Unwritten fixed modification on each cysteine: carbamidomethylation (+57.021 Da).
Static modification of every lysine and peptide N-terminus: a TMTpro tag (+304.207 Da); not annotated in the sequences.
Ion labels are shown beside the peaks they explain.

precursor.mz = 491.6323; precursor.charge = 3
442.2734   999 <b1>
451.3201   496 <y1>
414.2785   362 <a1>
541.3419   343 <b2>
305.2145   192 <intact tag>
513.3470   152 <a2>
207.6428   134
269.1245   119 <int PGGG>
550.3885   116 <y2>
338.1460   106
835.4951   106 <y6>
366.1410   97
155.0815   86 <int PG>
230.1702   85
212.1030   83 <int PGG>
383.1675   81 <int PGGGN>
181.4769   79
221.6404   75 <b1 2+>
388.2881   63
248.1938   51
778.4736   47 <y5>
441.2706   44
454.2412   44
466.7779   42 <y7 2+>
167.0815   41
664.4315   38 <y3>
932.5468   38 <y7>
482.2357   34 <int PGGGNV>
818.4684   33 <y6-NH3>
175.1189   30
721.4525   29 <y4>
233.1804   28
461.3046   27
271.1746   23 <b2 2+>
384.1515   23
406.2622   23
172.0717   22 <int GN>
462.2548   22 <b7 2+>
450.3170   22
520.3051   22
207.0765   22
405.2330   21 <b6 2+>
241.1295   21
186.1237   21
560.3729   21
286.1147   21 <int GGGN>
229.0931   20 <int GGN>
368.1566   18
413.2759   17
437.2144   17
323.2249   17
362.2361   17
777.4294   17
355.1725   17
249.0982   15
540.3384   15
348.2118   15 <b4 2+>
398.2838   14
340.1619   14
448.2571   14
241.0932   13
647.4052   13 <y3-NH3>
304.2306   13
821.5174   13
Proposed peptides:
1. HVPGGGNVK: 0.99
Modifications: only the fixed ones
Precursor error: -0.4 ppm
Intensity explained: 75%
Order not shown by the fragments: none

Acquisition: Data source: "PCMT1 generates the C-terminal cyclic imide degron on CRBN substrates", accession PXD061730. The study's record names Homo sapiens and Mus musculus. Sample details: run type: fraction series; material: hippocampus; tmt channels: wild type and Crbn knockout mice (4 each); fraction: 14. The sample was digested using trypsin. Acquisition details: instrument Orbitrap Eclipse, fragmentation HCD.